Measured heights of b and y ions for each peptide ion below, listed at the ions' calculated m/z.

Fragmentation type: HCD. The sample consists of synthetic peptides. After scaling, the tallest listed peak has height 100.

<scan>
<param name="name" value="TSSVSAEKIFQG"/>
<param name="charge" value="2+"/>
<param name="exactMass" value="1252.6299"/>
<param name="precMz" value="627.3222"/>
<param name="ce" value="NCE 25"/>
<x>189.087 204.098 276.119 351.166 375.187 440.232 452.243 462.219 464.250 489.766 525.777 533.257 576.798 589.806 592.345 662.299 721.388 790.394 792.425 879.457 903.478 978.525 1050.547 1065.557 1152.589</x>
<y>24 23 10 13 10 2 2 6 3 2 3 5 2 11 11 4 20 5 29 100 27 16 25 25 2</y>
<ann>"b2" "y2" "b3" "y3" "b4" "y8++" "b9++" "b5" "y4" "y9++" "b10++" "b6" "y11++" "b11++" "y5" "b7" "y6" "b8" "y7" "y8" "b9" "y9" "b10" "y10" "y11"</ann>
</scan>

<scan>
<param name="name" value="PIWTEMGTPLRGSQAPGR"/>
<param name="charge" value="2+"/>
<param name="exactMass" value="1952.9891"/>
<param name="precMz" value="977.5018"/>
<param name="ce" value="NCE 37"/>
<x>175.119 211.144 329.193 397.223 400.230 498.271 519.794 598.828 615.321 627.314 664.349 672.342 758.354 779.394 872.433 928.975 1038.580 1196.649 1282.661 1625.810</x>
<y>55 100 70 38 18 24 16 6 16 22 47 47 10 6 21 9 10 9 8 9</y>
<ann>"y1" "b2" "y3" "b3" "y4" "b4" "y10++" "y12++" "y6" "b5" "y13++" "y7" "b6" "y15++" "y16++" "y17++" "y10" "y12" "b11" "b15"</ann>
</scan>

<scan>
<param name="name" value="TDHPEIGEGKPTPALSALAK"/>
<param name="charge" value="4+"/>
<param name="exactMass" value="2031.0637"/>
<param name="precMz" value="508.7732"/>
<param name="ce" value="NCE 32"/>
<x>147.113 218.150 245.155 290.622 301.697 331.234 347.164 354.141 375.674 385.236 385.742 402.271 421.539 451.194 484.792 489.303 577.351 580.236 602.387 631.804 641.872 670.383 673.424 680.331 693.320 715.849 726.925 750.342 770.477 839.972 871.525 879.384 936.406 968.578 1064.501</x>
<y>17 33 5 7 2 24 1 50 1 1 11 24 1 3 3 100 3 53 48 46 4 14 15 1 21 28 3 10 18 2 2 7 6 26 5</y>
<ann>"y1" "y2" "y5++" "b5++" "y6++" "y3" "b6++" "b3" "b7++" "y12+++" "y8++" "y4" "b12+++" "b4" "y10++" "y5" "y12++" "b5" "y6" "b12++" "y13++" "y14++" "y7" "b13++" "b6" "b14++" "y15++" "b7" "y8" "y17++" "y9" "b8" "b9" "y10" "b10"</ann>
</scan>

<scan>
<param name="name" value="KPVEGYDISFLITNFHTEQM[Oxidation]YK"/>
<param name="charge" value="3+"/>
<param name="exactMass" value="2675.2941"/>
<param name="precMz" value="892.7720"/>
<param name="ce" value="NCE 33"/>
<x>147.113 226.155 310.176 325.223 395.193 454.266 457.212 476.713 495.251 550.247 585.270 607.269 625.327 657.793 674.351 714.313 789.378 815.360 902.462 952.419 989.494 1099.488 1110.552 1136.562 1213.531 1249.646 1314.578 1362.730 1427.662</x>
<y>46 28 41 32 6 20 22 11 7 11 21 6 9 10 19 32 60 61 45 41 75 20 7 100 29 67 51 7 27</y>
<ann>"y1" "b2" "y2" "b3" "b7++" "b4" "y3" "y7++" "b9++" "y8++" "y4" "y9++" "b11++" "y10++" "b6" "y5" "b7" "y6" "b8" "y7" "b9" "y8" "b19++" "b10" "y9" "b11" "y10" "b12" "y11"</ann>
</scan>

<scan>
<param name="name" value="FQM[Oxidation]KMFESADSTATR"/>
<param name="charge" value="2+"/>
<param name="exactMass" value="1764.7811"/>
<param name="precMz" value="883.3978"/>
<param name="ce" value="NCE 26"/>
<x>175.119 276.134 423.170 535.283 551.265 672.317 682.305 721.348 745.818 808.380 829.374 937.422 958.416 1084.491 1215.531 1231.512 1343.626 1490.661</x>
<y>11 63 26 41 7 11 33 7 67 48 26 41 26 100 74 7 33 11</y>
<ann>"y1" "b2" "b3" "y5" "b4" "y12++" "b5" "y7" "b13++" "y8" "b6" "y9" "b7" "y10" "y11" "b10" "y12" "y13"</ann>
</scan>

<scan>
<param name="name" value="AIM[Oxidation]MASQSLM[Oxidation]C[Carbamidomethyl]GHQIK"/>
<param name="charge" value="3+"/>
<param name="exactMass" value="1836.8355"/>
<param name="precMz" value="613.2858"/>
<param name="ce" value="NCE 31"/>
<x>147.113 185.128 260.197 332.164 388.255 445.205 463.204 525.314 545.263 582.336 609.292 652.808 688.326 742.366 753.847 827.364 889.402 1002.486 1089.518 1217.577 1375.646</x>
<y>54 80 25 75 29 7 5 14 29 28 18 84 89 66 100 93 65 25 58 14 6</y>
<ann>"y1" "b2" "y2" "b3" "y3" "y7++" "b4" "y4" "y9++" "y5" "y10++" "y11++" "y12++" "y6" "y13++" "y14++" "y7" "y8" "y9" "y10" "y12"</ann>
</scan>

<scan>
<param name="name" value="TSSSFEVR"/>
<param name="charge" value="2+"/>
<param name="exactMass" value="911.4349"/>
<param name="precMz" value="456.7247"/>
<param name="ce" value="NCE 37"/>
<x>175.119 189.087 274.187 275.653 403.230 550.298 637.330 724.362 811.394</x>
<y>48 26 87 2 33 40 52 100 31</y>
<ann>"y1" "b2" "y2" "y4++" "y3" "y4" "y5" "y6" "y7"</ann>
</scan>

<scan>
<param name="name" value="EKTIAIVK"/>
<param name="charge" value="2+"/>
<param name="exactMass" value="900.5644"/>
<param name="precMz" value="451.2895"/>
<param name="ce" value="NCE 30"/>
<x>147.113 246.181 258.145 359.193 359.265 386.768 430.302 543.314 543.386 644.434 656.398 772.529</x>
<y>49 44 9 5 16 16 46 2 25 100 5 2</y>
<ann>"y1" "y2" "b2" "b3" "y3" "y7++" "y4" "b5" "y5" "y6" "b6" "y7"</ann>
</scan>

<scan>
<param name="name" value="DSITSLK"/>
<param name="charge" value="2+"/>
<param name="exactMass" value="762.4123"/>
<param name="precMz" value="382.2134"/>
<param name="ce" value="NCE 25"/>
<x>147.113 203.066 260.197 281.184 347.229 448.277 561.361 648.393</x>
<y>13 24 8 6 19 100 69 9</y>
<ann>"y1" "b2" "y2" "y5++" "y3" "y4" "y5" "y6"</ann>
</scan>